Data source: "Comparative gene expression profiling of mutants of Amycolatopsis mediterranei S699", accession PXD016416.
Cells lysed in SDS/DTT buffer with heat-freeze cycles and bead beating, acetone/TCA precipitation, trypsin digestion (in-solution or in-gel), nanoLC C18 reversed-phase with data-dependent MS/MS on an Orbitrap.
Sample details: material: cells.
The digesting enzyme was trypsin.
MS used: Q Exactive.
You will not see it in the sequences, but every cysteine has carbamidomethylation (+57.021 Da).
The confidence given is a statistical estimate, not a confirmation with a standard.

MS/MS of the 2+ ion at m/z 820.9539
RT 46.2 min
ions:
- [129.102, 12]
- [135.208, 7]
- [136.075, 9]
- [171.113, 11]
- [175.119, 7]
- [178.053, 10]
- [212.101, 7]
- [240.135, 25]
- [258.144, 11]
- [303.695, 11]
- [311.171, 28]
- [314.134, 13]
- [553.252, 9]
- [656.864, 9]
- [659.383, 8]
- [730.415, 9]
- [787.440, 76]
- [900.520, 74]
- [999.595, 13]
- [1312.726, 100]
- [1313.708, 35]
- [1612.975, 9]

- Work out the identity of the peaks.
  - y(1) +R, 175.119
- y(6), 659.383
- y(7) +A, 730.415
- y(8) +G, 787.440
- y(9) +L, 900.520
- y(10) +V, 999.595
- y(13) +PDT, 1312.726
- y(13)²⁺, 656.864
- b(2) +VA, 171.113
- b(3) +S, 258.144
- b(3)-H2O, 240.135
- b(4)-H2O, 311.171
- internal PDT, 314.134

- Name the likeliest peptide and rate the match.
  VASAPDTVLGAALQTAR
Assignment confidence: 99%
Lower-ranked matches: none in contention

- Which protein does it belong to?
  Oxidoreductase domain-containing protein (RAM_29970, A0A9R0UAY9), residues 120 to 136.

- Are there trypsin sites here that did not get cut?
  No missed cleavages.